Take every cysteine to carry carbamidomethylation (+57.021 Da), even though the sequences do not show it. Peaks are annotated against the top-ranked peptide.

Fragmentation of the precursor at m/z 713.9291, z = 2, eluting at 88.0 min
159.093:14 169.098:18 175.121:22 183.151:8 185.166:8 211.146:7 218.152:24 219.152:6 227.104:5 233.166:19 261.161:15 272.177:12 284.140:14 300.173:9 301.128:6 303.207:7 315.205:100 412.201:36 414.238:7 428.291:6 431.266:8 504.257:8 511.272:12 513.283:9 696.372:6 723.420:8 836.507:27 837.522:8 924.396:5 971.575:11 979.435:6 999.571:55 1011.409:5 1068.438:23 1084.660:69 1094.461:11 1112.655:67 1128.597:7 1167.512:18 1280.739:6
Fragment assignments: {"y2": 218.152, "y3": 315.205, "y4": 428.291, "b5": 513.283, "b7": 723.420, "b8": 836.507, "b9": 999.571, "b10": 1112.655, "b12": 1280.739, "a9": 971.575, "a10": 1084.660, "internal-PA": 169.098, "internal-PI-CO": 183.151, "internal-PI": 211.146}
Peptide call: DAIGRPIIYIPAK
Match confidence: 99%
Theoretical neutral mass: 1425.8344 Da
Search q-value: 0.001
Source protein: CRAL-TRIO domain-containing protein (A0A8R2R2K7)

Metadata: The sample was sourced from Bombyx mori. Experimental condition: material: whole animal; time: egg, freshly laid (white); stage: egg. The peptides result from digestion with trypsin. Run on Orbitrap Exploris 480, fragmented with HCD.